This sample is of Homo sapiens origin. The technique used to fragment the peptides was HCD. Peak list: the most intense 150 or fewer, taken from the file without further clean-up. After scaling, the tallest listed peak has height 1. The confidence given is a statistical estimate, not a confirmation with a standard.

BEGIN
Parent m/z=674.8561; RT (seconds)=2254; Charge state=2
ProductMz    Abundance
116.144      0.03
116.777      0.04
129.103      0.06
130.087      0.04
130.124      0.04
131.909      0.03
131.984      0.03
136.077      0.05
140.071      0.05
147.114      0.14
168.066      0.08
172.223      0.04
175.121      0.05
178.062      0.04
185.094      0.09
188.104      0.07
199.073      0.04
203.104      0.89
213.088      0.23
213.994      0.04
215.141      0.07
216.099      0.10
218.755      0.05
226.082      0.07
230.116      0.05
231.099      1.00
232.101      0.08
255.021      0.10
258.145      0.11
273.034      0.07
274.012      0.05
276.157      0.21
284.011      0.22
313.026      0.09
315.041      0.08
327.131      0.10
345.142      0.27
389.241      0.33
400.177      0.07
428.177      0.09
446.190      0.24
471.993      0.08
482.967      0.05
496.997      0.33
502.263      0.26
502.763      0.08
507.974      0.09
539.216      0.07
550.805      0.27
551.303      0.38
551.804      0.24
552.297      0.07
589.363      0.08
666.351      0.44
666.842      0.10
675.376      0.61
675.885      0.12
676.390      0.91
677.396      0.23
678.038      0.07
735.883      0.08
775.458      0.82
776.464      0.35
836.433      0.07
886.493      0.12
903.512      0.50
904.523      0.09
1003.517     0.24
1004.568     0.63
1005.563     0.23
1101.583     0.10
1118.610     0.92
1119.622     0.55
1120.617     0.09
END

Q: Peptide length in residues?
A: 12 residues.

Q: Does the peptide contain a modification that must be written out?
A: No, none to report.

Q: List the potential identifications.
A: TENTQVSSIIEK
Match confidence: 0.99
Other contenders: nothing close

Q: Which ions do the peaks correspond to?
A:
y1+ 147.114
y2+ 276.157
y3+ 389.241
y5+ 589.363
y7+ 775.458
y8+ 903.512
y9+ 1004.568
y10+ 1118.610
b2+ 231.099
b3+ 345.142
b4+ 446.190
y1-H2O+ 129.103
y1-NH3+ 130.087
y2-H2O+ 258.145
y8-NH3+ 886.493
y10-NH3+ 1101.583
y10-H2O++ 550.805
b2-H2O+ 213.088
b3-H2O+ 327.131
b4-H2O+ 428.177
a2+ 203.104
NT-CO internal 188.104
NT internal 216.099
TQ internal 230.116
b2+ iso1 232.101
y7+ iso1 776.464
y8+ iso1 904.523
y9+ iso1 1005.563
y10+ iso1 1119.622
y10+ iso2 1120.617

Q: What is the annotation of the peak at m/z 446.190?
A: The signal at m/z 446.190 corresponds to b4+, namely the first 4 residues (TENT), charge 1+.

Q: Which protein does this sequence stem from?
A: Glutamate receptor ionotropic, kainate 2 (GRIK2, Q13002), residues 284 to 295.

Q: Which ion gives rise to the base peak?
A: m/z 231.099 corresponds to b2+, i.e. the first 2 residues (TE), charge 1+.

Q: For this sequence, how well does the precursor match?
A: Theoretical m/z = 674.8514, thus error = +7.0 ppm.